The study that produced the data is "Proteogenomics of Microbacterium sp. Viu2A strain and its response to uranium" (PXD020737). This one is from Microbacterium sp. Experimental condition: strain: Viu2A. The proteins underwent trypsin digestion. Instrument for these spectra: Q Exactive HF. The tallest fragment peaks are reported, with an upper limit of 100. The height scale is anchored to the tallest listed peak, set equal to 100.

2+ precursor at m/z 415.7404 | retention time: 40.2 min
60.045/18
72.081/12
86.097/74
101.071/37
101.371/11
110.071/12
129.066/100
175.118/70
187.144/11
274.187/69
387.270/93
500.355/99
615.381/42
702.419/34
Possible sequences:
- AGSDLLVR - 0.99
Modified residues: none | Molecular formula: C35H63N11O12 | Monoisotopic mass: 829.4658 Da | Explained intensity: 95% | Bonds covered: 6 of 7 | Precursor neutral mass: 829.466 Da | Stretches of unproven order: A1-G2
Explained peaks: 60.045 [imm S] | 72.081 [imm V] | 86.097 [imm L/I] | 101.071 [a2] | 129.066 [b2] | 175.118 [y1] | 274.187 [y2] | 387.270 [y3] | 500.355 [y4] | 615.381 [y5] | 702.419 [y6]